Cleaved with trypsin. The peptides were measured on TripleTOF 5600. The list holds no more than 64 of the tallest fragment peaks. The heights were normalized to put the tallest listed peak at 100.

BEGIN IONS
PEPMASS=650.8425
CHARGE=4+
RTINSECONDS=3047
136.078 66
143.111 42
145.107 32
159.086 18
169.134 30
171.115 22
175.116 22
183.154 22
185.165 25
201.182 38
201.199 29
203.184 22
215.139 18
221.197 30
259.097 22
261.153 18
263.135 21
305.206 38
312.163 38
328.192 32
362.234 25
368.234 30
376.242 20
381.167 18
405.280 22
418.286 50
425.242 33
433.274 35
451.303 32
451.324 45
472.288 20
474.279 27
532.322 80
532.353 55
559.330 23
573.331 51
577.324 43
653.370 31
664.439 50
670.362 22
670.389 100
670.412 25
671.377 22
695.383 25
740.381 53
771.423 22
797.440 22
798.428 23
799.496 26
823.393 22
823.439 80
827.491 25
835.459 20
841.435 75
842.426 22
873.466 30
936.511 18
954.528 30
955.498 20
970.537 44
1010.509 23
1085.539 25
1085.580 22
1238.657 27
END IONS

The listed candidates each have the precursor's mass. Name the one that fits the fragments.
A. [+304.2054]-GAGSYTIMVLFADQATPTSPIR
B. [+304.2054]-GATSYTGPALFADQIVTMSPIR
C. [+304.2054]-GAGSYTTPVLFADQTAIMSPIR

The answer is A.

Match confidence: 99%
Annotated peaks: 670.389 (y6), 823.439 (b6-H2O), 841.435 (b6), 136.078 (immonium Y), 740.381 (b5), 573.331 (y5), 970.537 (y9), 577.324 (b4), 433.274 (b2), 653.370 (y6-NH3), 368.234 (y3-NH3), 954.528 (b7), 362.234 (b1), 1085.539 (y10), 175.116 (y1), 405.280 (a2), 771.423 (y7), 1085.580 (b8), 472.288 (y4), 936.511 (b7-H2O)